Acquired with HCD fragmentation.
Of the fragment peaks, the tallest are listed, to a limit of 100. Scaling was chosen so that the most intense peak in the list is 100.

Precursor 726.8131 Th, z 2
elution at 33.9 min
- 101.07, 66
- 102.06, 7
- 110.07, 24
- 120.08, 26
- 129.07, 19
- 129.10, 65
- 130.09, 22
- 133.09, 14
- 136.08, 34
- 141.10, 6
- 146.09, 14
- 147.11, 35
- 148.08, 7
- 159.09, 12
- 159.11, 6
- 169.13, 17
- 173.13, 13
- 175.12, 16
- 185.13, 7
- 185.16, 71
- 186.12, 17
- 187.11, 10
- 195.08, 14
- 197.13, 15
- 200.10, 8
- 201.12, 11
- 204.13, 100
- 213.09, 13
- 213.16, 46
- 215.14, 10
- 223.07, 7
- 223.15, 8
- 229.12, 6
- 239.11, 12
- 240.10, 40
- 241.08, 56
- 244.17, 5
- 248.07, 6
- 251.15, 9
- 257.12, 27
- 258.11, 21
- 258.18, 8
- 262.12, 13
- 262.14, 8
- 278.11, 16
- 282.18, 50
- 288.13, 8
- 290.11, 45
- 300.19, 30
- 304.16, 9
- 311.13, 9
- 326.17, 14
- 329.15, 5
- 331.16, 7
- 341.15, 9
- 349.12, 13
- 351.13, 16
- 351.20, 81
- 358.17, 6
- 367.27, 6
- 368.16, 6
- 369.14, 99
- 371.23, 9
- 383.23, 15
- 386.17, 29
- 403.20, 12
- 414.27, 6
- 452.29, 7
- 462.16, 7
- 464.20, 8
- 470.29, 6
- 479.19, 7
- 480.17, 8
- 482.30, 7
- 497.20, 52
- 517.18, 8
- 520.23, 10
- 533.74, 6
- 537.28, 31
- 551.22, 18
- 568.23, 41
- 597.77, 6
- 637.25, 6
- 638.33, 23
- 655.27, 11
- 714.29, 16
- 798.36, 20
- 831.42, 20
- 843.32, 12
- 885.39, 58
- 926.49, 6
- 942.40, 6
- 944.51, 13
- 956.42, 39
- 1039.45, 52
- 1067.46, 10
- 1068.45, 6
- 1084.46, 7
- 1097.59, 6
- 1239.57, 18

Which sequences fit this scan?
(pyro)-QEQQASC(cam)TWFGK (confidence 99%)

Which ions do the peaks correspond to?
Imm-Q (101.07); Imm-E (102.06); Imm-F (120.08); y1-H2O (129.10); y1-NH3 (130.09); y1 (147.11); Imm-W (159.09); y2-H2O (186.12); y2-NH3 (187.11); int. QA (200.10); y2 (204.13); a2 (213.09); b2-H2O (223.07); int. EQ-H2O (240.10); b2 (241.08); int. SC(cam) (248.07); int. QQ (257.12); int. EQ (258.11); int. TW (288.13); a3 (341.15); int. SC(cam)T (349.12); y3 (351.20); int. EQQ-H2O (368.16); b3 (369.14); int. EQQ (386.17); b4-H2O (479.19); b4-NH3 (480.17); b4 (497.20); y9-H2O++ (533.74); y4 (537.28); b5 (568.23); y10-H2O++ (597.77); b6-H2O (637.25); y5 (638.33); b6 (655.27); y6 (798.36); y7 (885.39); y8 (956.42); y9-NH3 (1067.46)

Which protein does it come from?
Peripheral plasma membrane protein CASK (CASK, O14936), residues 692 to 703.

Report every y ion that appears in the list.
y1, y2, y3, y4, y5, y6, y7 and y8.

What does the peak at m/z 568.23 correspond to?
The ion at m/z 568.23 is b5, corresponding to the first 5 residues (QEQQA), charge 1+.